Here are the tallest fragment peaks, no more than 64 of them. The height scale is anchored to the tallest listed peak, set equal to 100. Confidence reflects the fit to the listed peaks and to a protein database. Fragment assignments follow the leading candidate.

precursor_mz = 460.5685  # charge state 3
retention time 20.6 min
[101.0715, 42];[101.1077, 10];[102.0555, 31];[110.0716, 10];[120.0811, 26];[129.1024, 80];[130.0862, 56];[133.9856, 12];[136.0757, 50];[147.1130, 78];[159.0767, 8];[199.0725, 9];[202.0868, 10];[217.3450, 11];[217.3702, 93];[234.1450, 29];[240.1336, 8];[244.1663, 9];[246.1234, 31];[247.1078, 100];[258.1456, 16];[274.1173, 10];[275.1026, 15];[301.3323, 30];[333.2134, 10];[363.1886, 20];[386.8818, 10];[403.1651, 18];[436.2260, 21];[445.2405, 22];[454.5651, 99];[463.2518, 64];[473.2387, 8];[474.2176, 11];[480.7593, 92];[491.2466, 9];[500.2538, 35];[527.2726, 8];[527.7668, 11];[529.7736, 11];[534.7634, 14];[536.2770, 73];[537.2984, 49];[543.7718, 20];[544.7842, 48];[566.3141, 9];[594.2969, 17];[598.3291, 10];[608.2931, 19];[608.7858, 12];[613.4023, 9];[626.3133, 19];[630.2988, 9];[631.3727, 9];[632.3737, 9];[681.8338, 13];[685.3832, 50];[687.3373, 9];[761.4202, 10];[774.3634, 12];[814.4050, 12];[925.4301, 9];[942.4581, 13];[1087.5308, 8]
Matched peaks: {"147.1130": "y1", "363.1886": "y3", "491.2466": "y4", "246.1234": "y4(2+)", "445.2405": "y7(2+)", "480.7593": "y8(2+)", "544.7842": "y9(2+)", "626.3133": "y10(2+)", "129.1024": "y1-H2O", "130.0862": "y1-NH3", "258.1456": "y2-H2O", "473.2387": "y4-H2O", "474.2176": "y4-NH3", "536.2770": "y9-NH3(2+)", "274.1173": "b2-H2O", "275.1026": "b2-NH3", "403.1651": "b3-NH3", "630.2988": "b5-NH3", "436.2260": "b7-H2O(2+)", "500.2538": "b8-H2O(2+)", "1087.5308": "b9-NH3", "543.7718": "b9-H2O(2+)", "608.2931": "b10-H2O(2+)", "608.7858": "b10-NH3(2+)", "101.0715": "a1", "454.5651": "parent-H2O(3+)", "101.1077": "imm(K)", "102.0555": "imm(E)", "136.0757": "imm(Y)"}
Sequences that fit:
  QYQARLEQSEK (99%)
Modifications: none
Molecular formula: C58H94N18O21
Explained intensity: 57%
Bonds covered: 7 of 10
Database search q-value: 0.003
Source protein: Ras/Rap GTPase-activating protein SynGAP (Syngap1, F6SEU4)
Species: Mus musculus
Residues the ladder does not order: R5-E7, S9-E10

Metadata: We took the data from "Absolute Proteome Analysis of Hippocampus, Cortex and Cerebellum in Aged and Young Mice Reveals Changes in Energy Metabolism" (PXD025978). Sample: Mus musculus. Recorded for this sample: strain: C57BL/10J; extract: SDS lysate, MED FASP LysC and trypsin digest. Digested with trypsin. The instrument in this experiment was Q Exactive HF; ions were fragmented by HCD.